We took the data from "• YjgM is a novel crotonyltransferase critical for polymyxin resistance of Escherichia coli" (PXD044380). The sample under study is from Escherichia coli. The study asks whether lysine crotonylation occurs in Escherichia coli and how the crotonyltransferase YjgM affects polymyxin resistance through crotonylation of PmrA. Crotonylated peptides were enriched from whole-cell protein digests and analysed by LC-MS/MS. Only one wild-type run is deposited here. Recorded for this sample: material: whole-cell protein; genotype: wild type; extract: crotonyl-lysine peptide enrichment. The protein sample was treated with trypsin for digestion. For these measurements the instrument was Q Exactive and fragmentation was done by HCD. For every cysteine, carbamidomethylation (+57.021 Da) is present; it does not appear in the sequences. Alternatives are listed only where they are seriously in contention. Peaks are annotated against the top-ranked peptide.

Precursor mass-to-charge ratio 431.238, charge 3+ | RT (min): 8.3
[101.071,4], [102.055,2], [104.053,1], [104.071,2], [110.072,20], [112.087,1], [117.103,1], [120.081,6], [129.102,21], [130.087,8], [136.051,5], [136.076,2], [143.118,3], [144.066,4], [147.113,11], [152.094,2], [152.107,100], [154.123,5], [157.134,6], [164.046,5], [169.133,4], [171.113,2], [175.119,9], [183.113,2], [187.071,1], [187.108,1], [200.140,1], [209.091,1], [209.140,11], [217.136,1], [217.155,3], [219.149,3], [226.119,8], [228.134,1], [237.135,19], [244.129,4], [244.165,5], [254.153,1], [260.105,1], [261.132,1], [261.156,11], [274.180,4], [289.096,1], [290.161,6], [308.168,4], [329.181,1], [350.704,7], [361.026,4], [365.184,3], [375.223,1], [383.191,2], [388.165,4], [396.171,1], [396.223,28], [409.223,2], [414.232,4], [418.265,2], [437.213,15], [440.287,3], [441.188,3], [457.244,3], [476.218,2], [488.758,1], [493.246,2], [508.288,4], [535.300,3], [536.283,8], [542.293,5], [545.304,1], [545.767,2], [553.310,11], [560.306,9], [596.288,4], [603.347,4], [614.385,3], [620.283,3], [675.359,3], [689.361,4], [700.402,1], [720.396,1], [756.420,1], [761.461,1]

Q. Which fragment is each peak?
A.
102.055 → E immonium
110.072 → H immonium
129.102 → y1-H2O
130.087 → y1-NH3
147.113 → y1
209.140 → a2
237.135 → b2
244.129 → y2-NH3
261.156 → y2
290.161 → b3-H2O
308.168 → b3
365.184 → internal K[+68.0262]EG-H2O
383.191 → internal K[+68.0262]EG
409.223 → a4
414.232 → y4-NH3
437.213 → b4
508.288 → a5
536.283 → b5
542.293 → y5-H2O
560.306 → y5
756.420 → y6

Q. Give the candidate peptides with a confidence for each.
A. HVAEVK[+68.0262]EGLNK
Conf.: 99%
Alternative assignments: -

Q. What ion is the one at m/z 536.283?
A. The ion b5 accounts for m/z 536.283: the first 5 residues (HVAEV), charge 1+.